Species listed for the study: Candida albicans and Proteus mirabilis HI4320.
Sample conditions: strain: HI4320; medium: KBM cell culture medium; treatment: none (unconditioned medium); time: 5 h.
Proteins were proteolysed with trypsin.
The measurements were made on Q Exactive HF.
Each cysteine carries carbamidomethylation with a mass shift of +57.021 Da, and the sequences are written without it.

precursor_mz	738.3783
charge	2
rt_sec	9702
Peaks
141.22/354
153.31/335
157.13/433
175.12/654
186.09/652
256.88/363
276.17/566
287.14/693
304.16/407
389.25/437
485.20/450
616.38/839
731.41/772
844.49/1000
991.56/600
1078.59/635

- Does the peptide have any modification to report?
  Yes. To be listed: cyclisation to pyroglutamate on the N-terminus.

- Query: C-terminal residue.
  R, arginine.

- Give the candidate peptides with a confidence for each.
  [Gln->pyro-Glu]-QTGQSFLDNILTR (confidence 0.99)

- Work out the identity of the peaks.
  y(1) = 175.12, internal-GQ = 186.09, y(2) = 276.17, internal-TGQ = 287.14, y(3) = 389.25, b(5) = 485.20, y(5) = 616.38, y(6) = 731.41, y(7) = 844.49, y(8) = 991.56, y(9) = 1078.59

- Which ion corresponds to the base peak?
  m/z: 844.49 | Ion: y(7) | Description: the last 7 residues (LDNILTR), charge 1+

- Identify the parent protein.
  oligopeptidase A (prlC, B4F015, Proteus mirabilis), residues 637 to 649.